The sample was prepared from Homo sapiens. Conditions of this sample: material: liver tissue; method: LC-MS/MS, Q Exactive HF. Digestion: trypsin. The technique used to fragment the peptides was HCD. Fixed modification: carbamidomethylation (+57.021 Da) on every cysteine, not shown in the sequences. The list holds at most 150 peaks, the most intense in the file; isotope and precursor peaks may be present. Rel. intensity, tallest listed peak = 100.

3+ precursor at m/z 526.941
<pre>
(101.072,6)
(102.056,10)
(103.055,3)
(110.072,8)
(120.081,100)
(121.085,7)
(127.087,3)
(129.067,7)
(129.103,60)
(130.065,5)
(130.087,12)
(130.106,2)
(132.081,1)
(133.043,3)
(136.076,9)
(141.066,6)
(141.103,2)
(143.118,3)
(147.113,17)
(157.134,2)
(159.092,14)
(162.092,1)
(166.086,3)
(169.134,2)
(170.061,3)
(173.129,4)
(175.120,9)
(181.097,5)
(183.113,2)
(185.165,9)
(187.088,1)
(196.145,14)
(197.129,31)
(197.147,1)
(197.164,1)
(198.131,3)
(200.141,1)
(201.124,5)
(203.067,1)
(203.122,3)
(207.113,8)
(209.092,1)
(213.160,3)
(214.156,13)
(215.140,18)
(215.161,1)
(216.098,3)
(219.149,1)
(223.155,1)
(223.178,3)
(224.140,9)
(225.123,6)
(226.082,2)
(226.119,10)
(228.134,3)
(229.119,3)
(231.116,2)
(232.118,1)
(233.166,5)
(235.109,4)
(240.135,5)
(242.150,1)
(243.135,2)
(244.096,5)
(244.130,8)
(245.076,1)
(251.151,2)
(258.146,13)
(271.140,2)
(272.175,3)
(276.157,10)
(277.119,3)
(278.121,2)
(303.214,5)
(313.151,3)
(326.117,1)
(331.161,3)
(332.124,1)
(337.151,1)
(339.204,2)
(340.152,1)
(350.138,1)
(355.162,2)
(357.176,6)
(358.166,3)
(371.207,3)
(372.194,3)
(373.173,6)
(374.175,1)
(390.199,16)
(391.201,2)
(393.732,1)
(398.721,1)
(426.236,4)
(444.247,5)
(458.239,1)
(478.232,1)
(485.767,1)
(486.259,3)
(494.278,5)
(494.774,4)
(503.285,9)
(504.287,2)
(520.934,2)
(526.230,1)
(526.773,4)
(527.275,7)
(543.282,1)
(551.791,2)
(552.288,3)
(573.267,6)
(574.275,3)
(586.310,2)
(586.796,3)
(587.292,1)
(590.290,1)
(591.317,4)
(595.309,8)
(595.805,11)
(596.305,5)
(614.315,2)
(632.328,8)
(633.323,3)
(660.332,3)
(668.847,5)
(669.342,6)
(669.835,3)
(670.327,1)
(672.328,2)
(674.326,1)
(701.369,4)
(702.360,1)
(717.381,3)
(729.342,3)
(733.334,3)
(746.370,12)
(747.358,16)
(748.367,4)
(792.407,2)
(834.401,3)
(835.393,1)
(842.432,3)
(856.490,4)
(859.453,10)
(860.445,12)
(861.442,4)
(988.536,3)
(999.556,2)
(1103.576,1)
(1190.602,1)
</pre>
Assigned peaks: y1 = 147.11, y2 = 276.16, y3 = 390.20, y4 = 503.29, y5 = 632.33, y6 = 747.36, y7 = 860.45, y8 = 988.54, y8^2 = 494.77, y9 = 1103.58, y9^2 = 552.29, y10 = 1190.60, y10^2 = 595.81, y11^2 = 669.34, b2 = 242.15, b10^2 = 595.31, y1-H2O = 129.10, y1-NH3 = 130.09, y2-H2O = 258.15, y3-NH3 = 373.17, y3-NH3^2 = 187.09, y4-NH3 = 486.26, y4-H2O^2 = 243.14, y5-H2O = 614.32, y6-H2O = 729.34, y7-H2O = 842.43, y8-H2O^2 = 485.77, y9-H2O^2 = 543.28, y11-H2O^2 = 660.33, b2-H2O = 224.14, b2-NH3 = 225.12, b3-H2O = 371.21, b3-NH3 = 372.19, b4-H2O = 458.24, b5-H2O = 573.27, b6-H2O = 701.37, b6-NH3 = 702.36, b10-H2O^2 = 586.31, b10-NH3^2 = 586.80, a1 = 101.07, a2 = 214.16, precursor-H2O^3 = 520.93, internal IN-CO = 200.14, internal LN[Deamidated]-CO = 201.12, internal SD = 203.07, internal FS-CO = 207.11, internal NE-CO = 216.10, internal NE-H2O = 226.08, internal IN = 228.13, internal LN[Deamidated] = 229.12, internal FS = 235.11, internal NE = 244.10, internal DK = 244.13, internal N[Deamidated]E = 245.08, internal SDK-H2O = 313.15, internal SDK = 331.16, internal FSD-H2O = 332.12, internal LN[Deamidated]E-H2O = 340.15, internal FSD = 350.14, internal EIN = 357.18, internal LN[Deamidated]E = 358.17, internal SDKL = 444.25, internal FSDK = 478.23, Imm-E = 102.06, Imm-F = 120.08, Imm-F M+1 = 121.09, y1-H2O M+1 = 130.11, a2 M+1 = 215.16, y3-NH3 M+1 = 374.18, y3 M+1 = 391.20, y4 M+1 = 504.29, b5-H2O M+1 = 574.28, b10-NH3^2 M+1 = 587.29, y10^2 M+1 = 596.31, y6 M+1 = 748.37, y7 M+1 = 861.44
ID: QLFSDKLN[Deamidated]EINEK [0.50] or QLFSDKLNEINEK with an M+1 precursor [0.45]
From protein: Carbamoyl-phosphate synthase [ammonia], mitochondrial (CPS1, P31327)
Species: Homo sapiens
Measured neutral mass: 1577.801 Da